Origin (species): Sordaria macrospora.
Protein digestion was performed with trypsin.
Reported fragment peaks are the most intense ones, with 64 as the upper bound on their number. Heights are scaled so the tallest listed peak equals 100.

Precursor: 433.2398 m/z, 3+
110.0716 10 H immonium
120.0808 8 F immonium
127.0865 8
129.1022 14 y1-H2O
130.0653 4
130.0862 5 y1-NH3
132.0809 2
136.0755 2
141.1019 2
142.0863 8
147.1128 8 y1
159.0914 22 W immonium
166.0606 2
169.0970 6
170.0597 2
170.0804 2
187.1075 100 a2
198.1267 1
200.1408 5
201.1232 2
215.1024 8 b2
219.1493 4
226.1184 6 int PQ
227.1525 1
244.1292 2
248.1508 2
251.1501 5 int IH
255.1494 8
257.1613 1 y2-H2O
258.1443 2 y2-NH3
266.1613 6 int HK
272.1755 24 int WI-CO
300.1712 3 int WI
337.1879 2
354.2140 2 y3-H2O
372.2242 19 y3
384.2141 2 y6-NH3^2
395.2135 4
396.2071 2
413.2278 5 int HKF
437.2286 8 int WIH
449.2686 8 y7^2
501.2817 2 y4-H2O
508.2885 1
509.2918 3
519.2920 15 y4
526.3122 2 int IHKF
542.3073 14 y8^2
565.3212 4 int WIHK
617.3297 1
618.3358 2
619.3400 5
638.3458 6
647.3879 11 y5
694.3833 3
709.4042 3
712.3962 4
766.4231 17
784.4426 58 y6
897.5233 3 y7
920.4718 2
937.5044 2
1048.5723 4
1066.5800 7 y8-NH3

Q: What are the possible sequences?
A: DVWIHKFPQK
Reliability: 99%

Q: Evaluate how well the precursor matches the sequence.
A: The theoretical value, m/z 433.2399, yields a relative error of -0.2 ppm.

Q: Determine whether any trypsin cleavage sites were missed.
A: Missed cleavages: 1; C-terminal to K6.

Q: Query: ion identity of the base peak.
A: The ion a2 accounts for m/z 187.1075: the first 2 residues (DV), charge 1+, minus CO.